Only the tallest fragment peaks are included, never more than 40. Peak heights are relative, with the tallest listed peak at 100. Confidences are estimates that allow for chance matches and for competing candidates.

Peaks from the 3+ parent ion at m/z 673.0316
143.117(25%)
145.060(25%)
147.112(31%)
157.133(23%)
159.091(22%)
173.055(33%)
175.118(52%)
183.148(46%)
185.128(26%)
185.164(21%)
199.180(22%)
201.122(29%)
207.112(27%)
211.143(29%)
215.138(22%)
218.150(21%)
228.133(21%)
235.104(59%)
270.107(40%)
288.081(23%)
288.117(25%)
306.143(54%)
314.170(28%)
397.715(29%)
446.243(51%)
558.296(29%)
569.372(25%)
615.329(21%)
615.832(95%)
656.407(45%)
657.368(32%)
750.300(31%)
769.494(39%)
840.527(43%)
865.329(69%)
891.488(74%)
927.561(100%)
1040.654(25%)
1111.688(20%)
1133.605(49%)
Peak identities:
- y1, 175.118
- y5, 558.296
- y6, 657.368
- y7(2+), 397.715
- y8, 891.488
- y8(2+), 446.243
- b3, 288.117
- b3-H2O, 270.107
- LEA internal, 314.170
Proposed sequence: ASEILEALLADPHVTPNAR [fairly confident]
Theoretical neutral mass: 2016.0640 Da
Error: +4.4 ppm
Share of listed intensity explained: 24%
Bonds covered: 6 of 18
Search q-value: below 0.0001
Probable co-eluting peptide: YAALSALSPALLR [z=2] - b2 235.104, b3 306.143, y5 569.372, y6 656.407, y7 769.494, y8 840.527, y9 927.561

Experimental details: This one is from Phaeodactylum tricornutum. Sample conditions: material: cells. Proteins were cut into peptides with trypsin. MS instrument: Q Exactive Plus.